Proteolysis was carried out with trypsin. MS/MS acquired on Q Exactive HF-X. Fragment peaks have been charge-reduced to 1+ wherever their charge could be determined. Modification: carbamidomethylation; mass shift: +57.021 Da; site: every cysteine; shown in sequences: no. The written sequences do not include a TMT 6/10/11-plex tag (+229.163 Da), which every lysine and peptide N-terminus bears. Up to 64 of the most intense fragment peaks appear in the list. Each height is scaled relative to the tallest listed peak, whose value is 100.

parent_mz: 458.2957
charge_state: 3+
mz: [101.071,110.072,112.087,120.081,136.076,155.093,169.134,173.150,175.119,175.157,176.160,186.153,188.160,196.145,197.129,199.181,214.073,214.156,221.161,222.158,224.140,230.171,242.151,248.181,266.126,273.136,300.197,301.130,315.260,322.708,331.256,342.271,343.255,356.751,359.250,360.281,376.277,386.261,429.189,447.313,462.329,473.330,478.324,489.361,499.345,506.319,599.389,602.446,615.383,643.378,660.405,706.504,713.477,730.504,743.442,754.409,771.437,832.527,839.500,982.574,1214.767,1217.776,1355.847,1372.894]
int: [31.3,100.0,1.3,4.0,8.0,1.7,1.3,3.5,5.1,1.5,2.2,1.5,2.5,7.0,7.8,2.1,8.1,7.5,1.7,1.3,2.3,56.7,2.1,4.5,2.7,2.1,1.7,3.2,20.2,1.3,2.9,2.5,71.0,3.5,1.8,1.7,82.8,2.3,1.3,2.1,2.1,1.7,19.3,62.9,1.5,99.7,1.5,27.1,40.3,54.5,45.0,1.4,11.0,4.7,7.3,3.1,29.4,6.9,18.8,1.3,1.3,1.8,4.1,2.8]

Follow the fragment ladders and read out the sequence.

At charge 3+, a precursor m/z of 458.2957 gives a neutral mass of 1371.865 Da.

Series: y; read from: C-terminus; start: water plus a proton (19.018):
y1 376.277: +357.259 = K(+229.16)
y2 489.361: +113.084 = L/I
y3 602.446: +113.085 = L/I
y4 730.504: +128.058 = Q
The gap from the last y ion to the whole peptide (MH+) is 642.37, which corresponds to a gap of unknown composition

b series read N-terminus first; origin at a proton (1.007):
b1 343.255: +342.248 = L/I with the terminal +229.16
b2 506.319: +163.064 = Y
b3 643.378: +137.059 = H
b4 771.437: +128.059 = Q
From the last b ion to the whole peptide (MH+, less water): 583.42 = a gap of unknown composition

The matching peptide is LYHQLIK; 1371.864 Da is its calculated mass. Telling L from I takes more than these masses.

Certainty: high
Identified fragments: y1 376.277, y2 489.361, y3 602.446, y4 730.504, b1 343.255, b2 506.319, b3 643.378, b4 771.437, y1-NH3 359.250, y4-NH3 713.477, b4-NH3 754.409, a1 315.260, a2 478.324, a3 615.383, a4 743.442, QL-CO internal 214.156, QL internal 242.151, HQ internal 266.126, YH-CO internal 273.136, YH internal 301.130, YHQ internal 429.189, imm Q 101.071, imm H 110.072, imm Y 136.076, whole tag 230.171